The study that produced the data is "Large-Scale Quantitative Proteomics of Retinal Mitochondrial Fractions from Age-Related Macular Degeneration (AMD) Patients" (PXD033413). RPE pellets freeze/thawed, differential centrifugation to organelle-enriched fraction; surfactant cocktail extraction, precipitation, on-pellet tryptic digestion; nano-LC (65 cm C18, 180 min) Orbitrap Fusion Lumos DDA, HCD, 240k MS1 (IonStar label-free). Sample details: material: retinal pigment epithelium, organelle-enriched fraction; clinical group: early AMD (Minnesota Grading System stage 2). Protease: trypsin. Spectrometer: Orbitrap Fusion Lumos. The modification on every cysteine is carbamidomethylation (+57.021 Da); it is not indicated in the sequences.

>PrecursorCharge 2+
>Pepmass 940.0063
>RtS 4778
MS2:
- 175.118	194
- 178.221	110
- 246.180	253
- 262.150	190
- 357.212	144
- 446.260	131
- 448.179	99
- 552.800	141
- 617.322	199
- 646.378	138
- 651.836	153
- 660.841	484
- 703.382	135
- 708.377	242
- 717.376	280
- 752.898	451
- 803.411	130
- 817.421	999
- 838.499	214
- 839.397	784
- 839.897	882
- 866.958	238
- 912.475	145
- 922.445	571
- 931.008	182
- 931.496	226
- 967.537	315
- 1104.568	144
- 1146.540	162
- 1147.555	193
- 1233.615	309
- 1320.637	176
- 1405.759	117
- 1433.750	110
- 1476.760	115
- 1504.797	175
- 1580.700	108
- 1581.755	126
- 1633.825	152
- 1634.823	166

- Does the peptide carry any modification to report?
  None.

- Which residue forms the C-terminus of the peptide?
  K, lysine.

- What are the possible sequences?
  MRLPNLLEHESLAEVK 99%

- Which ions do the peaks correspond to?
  {"b14(2+)": 817.42, "b11(2+)": 660.84, "b13(2+)": 752.90, "b8": 967.54, "b12(2+)": 717.38, "y2": 246.18, "b6-NH3": 708.38, "b15(2+)": 866.96, "precursor-NH3(2+)": 931.50, "b7": 838.50, "b10(2+)": 617.32, "precursor-H2O(2+)": 931.01, "b13": 1504.80, "b14 isotope": 1634.82, "b11-H2O(2+)": 651.84, "b14": 1633.83, "y8": 912.48, "y3-H2O": 357.21, "b9(2+)": 552.80, "y6": 646.38, "y4": 446.26, "a12": 1405.76, "b12": 1433.75}

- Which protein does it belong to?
  Secreted frizzled-related protein 5 (SFRP5, Q5T4F7), residues 71 to 86.

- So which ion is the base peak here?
  For m/z 817.421, the assignment is b14(2+): the first 14 residues (MRLPNLLEHESLAE), charge 2+.

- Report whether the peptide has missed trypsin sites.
  Missed after R2; count 1.